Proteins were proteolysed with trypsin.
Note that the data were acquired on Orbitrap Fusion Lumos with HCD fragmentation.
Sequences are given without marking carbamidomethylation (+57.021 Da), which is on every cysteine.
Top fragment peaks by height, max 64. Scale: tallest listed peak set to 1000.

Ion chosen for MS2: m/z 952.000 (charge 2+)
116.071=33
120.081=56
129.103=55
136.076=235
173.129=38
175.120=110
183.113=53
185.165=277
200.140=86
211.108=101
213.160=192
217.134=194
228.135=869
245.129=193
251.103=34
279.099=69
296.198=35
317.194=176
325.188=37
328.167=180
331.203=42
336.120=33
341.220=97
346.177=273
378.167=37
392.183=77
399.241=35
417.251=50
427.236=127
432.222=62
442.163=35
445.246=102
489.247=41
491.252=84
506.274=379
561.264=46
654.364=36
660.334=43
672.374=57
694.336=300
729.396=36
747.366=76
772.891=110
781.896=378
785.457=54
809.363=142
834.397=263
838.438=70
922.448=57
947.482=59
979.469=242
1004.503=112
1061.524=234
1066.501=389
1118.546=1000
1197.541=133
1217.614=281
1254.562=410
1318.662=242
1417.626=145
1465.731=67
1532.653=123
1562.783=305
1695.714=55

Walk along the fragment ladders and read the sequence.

From precursor m/z 952.000 and charge 2+, the neutral mass comes to 1901.985 Da.

y ions, from the C-terminus, starting at water plus a proton (19.018):
y1 175.120: +156.102 = R
y3 317.194: +142.074 = a gap consistent with A + A
y4 432.222: +115.028 = D
y5 561.264: +129.042 = E
y6 660.334: +99.070 = V
y7 747.366: +87.032 = S
y8 834.397: +87.031 = S
y9 947.482: +113.085 = L/I
y10 1004.503: +57.021 = G
y11 1061.524: +57.021 = G
y12 1118.546: +57.022 = G
y13 1217.614: +99.068 = V
y14 1318.662: +101.048 = T
y15 1465.731: +147.069 = F
y16 1562.783: +97.052 = P
From the final y ion to the full peptide (MH+): 340.21 = an unresolved gap

The b ladder begins at 1.007 (a proton) and is read from the N-terminus:
b2 228.135: +227.128 = possibly A + R, or L/I + N, or Q + V (order not shown)
b3 341.220: +113.085 = L/I
b 785.457: +444.237 = an unresolved gap

Sequence with mass gaps: (227.128 Da)LPFTVGGGLSSVED(142.074 Da)R. Leu and Ile weigh the same, so both are written L.

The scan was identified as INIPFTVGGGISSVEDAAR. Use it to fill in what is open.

- IN: calculated 227.127, observed 227.128
- AA: calculated 142.074, observed 142.074
The whole peptide comes to 1901.985 Da, against 1901.985 measured.

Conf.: very high
Fragment annotation: 1118.546 (y12); 228.135 (b2); 781.896 (y16(2+)); 1562.783 (y16); 1217.614 (y13); 346.177 (int. PFT); 834.397 (y8); 1318.662 (y14); 1061.524 (y11); 217.134 (int. PF-28); 245.129 (int. PF); 328.167 (int. PFT-18); 317.194 (y3); 1004.503 (y10); 772.891 (y16-18(2+)); 175.120 (y1); 445.246 (int. PFTV); 211.108 (b2-17); 341.220 (b3); 200.140 (a2); 747.366 (y7); 838.438 (y17(2+)); 1465.731 (y15); 432.222 (y4); 947.482 (y9); 120.081 (imm F); 785.457 (b7); 561.264 (y5); 660.334 (y6); 325.188 (int. NIP)